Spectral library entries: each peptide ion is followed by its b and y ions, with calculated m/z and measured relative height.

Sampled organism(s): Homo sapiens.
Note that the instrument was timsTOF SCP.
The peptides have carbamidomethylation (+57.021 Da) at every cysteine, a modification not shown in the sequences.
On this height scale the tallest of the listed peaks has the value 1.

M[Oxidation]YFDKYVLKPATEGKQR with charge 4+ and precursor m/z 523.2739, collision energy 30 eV
244.651 0.18 "y4++"
303.178 0.63 "y2"
311.106 0.24 "b2"
359.696 0.07 "y6++"
395.214 0.66 "y7++"
431.272 0.39 "y3"
443.741 0.55 "y8++"
458.174 0.35 "b3"
488.294 1.00 "y4"
507.788 0.67 "y9++"
564.330 0.65 "y10++"
573.201 0.44 "b4"
613.864 0.61 "y11++"
617.337 0.36 "y5"
701.296 0.32 "b5"
718.384 0.58 "y6"
737.376 0.17 "b12++"
789.421 0.94 "y7"
864.360 0.17 "b6"
886.474 0.40 "y8"
890.491 0.19 "y15++"

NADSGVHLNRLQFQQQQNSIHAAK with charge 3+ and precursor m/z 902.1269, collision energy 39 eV
218.150 0.42 "y2"
289.187 0.53 "y3"
426.246 0.51 "y4"
532.765 1.00 "b10++"
562.794 0.86 "y10++"
681.295 0.51 "b7"
726.871 0.66 "b13++"
740.405 0.42 "y7"
820.929 0.61 "y14++"
854.929 0.96 "b15++"
868.464 0.29 "y8"
918.959 0.66 "b16++"
996.522 0.11 "y9"
1064.523 0.52 "b10"
1081.072 0.92 "y18++"
1177.607 0.52 "b11"
1208.597 0.80 "b21++"

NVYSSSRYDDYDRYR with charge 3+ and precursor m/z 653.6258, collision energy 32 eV
214.119 0.11 "b2"
338.182 0.53 "y2"
386.690 1.00 "y5++"
444.204 0.72 "y6++"
494.283 0.97 "y3"
583.249 0.90 "y8++"
772.374 0.66 "y5"
791.848 0.59 "y12++"
873.379 1.00 "y13++"
887.401 0.24 "y6"

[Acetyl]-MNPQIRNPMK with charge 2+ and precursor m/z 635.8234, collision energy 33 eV
288.101 0.62 "b2"
375.206 1.00 "y3"
385.154 0.76 "b3"
489.249 0.79 "y4"
645.350 0.48 "y5"
758.434 0.91 "y6"
782.398 0.94 "b6"
886.493 0.53 "y7"
896.441 0.38 "b7"
983.545 0.46 "y8"
1097.588 0.52 "y9"

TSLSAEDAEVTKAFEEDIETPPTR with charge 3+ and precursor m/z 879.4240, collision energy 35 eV
302.171 0.59 "b3"
373.219 0.99 "y3"
460.240 0.25 "b5"
470.272 1.00 "y4"
571.320 0.47 "y5"
589.283 0.31 "b6"
593.783 0.92 "y10++"
667.317 0.77 "y11++"
700.362 0.42 "y6"
704.310 0.46 "b7"
766.883 0.67 "y13++"
790.378 0.09 "b15++"
813.446 0.62 "y7"
817.407 0.52 "y14++"
866.941 0.74 "y15++"
928.473 0.30 "y8"
966.981 1.00 "y17++"
968.955 0.50 "b18++"
1124.534 0.20 "y20++"
1168.050 0.82 "y21++"
1404.664 0.27 "y12"

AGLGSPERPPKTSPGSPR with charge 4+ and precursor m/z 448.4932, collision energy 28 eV
257.143 0.66 "y5++"
272.172 0.42 "y2"
300.659 0.65 "y6++"
386.203 0.34 "b5"
416.225 0.66 "y4"
463.756 0.55 "y9++"
512.283 0.09 "y10++"
513.278 1.00 "y5"
590.333 0.75 "y11++"
600.310 0.63 "y6"
654.855 0.73 "y12++"
701.358 0.48 "y7"
703.381 0.49 "y13++"
768.400 0.75 "b8"
775.408 0.58 "y15++"
926.505 0.22 "y9"
1023.558 0.23 "y10"

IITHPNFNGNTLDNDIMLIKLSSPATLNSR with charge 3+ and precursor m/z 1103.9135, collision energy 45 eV
465.282 0.39 "b4"
489.278 0.46 "y4"
562.335 0.14 "b5"
587.333 0.85 "y11++"
590.326 0.50 "y5"
676.378 0.81 "b6"
719.360 0.57 "b13++"
758.416 0.47 "y7"
823.446 1.00 "b7"
833.895 0.50 "b15++"
890.437 0.74 "b16++"
932.480 0.68 "y9"
937.489 0.26 "b8"
994.510 0.47 "b9"
1045.564 0.12 "y10"
1173.659 0.51 "y11"
1189.630 0.65 "b21++"

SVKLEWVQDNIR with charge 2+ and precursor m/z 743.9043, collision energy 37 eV
288.203 0.17 "y2"
315.203 0.18 "b3"
402.246 0.08 "y3"
428.287 0.33 "b4"
517.273 0.08 "y4"
557.329 0.25 "b5"
645.331 0.16 "y5"
743.409 0.08 "b6"
744.400 1.00 "y6"
842.477 0.20 "b7"
930.479 0.10 "y7"
1059.522 0.12 "y8"
1085.563 0.03 "b9"
1172.606 0.13 "y9"
1300.701 0.18 "y10"